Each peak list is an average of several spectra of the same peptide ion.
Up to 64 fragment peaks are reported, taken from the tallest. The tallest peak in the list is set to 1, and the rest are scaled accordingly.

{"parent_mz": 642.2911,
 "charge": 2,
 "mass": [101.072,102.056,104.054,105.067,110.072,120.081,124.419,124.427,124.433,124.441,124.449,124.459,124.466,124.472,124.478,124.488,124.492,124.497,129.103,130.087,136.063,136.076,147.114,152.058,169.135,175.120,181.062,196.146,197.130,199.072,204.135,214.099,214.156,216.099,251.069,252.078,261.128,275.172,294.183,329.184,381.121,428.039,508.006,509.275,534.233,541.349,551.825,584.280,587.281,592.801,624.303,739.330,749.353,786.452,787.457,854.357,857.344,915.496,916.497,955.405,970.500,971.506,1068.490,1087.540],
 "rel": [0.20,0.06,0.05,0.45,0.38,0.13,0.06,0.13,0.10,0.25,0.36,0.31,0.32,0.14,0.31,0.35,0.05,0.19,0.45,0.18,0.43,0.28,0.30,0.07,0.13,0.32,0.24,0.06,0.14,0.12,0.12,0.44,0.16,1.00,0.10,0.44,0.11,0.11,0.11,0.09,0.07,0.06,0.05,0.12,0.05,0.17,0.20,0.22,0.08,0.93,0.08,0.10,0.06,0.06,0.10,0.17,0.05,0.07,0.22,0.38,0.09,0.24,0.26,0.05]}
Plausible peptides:
1) SQLTDDDSQFK [leaning]
2) NTLTDDDFSAGK [doubtful]
What each peak is for the first candidate: y1 (147.114), y2 (294.183), y4 (509.275), y5 (624.303), y6 (739.330), y7 (854.357), y8 (955.405), y9 (1068.490), b2 (216.099), b3 (329.184), y1-H2O (129.103), y1-NH3 (130.087), b2-NH3 (199.072), imm(Q) (101.072), imm(F) (120.081)

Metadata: This one is from Escherichia coli. Dissociation method: HCD.